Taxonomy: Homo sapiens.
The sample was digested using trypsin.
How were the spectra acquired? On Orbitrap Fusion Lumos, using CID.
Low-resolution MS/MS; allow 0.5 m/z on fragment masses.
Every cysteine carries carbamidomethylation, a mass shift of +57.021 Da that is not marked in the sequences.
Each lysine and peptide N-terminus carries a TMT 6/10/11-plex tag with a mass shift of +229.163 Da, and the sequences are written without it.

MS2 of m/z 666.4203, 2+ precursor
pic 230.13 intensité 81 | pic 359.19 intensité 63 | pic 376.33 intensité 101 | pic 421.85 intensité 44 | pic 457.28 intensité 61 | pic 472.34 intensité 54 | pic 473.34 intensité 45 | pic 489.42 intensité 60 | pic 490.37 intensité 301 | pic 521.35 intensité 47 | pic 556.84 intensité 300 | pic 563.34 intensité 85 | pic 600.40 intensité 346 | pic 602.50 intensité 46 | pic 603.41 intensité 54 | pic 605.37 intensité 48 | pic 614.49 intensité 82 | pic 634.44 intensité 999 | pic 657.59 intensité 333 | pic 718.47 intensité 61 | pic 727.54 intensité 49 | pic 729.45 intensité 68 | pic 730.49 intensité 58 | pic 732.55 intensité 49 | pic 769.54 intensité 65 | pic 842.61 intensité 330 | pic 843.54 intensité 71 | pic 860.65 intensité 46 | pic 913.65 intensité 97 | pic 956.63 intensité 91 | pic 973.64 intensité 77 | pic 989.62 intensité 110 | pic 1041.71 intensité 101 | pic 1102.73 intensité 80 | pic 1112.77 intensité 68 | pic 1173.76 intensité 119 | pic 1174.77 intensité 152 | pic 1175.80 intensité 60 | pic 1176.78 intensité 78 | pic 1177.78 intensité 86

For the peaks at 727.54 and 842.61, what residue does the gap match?
They sit 115.07 apart, and that matches aspartate (D) (residue mass 115.03).

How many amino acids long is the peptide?
The peptide is 8 residues long.

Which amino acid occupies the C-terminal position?
Lysine (K).

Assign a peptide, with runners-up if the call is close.
- ISALLDNK, probability 0.99

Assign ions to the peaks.
376.33 y1+, 472.34 y2-H2O+, 490.37 y2+, 605.37 y3+, 614.49 b4+, 657.59 precursor-H2O++, 718.47 y4+, 727.54 b5+, 842.61 b6+, 843.54 b6+ iso1, 956.63 b7+, 989.62 y7+

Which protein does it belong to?
Protein phosphatase 1 regulatory subunit 12B (PPP1R12B, O60237), residues 477 to 484.

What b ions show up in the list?
b4, b5, b6 and b7.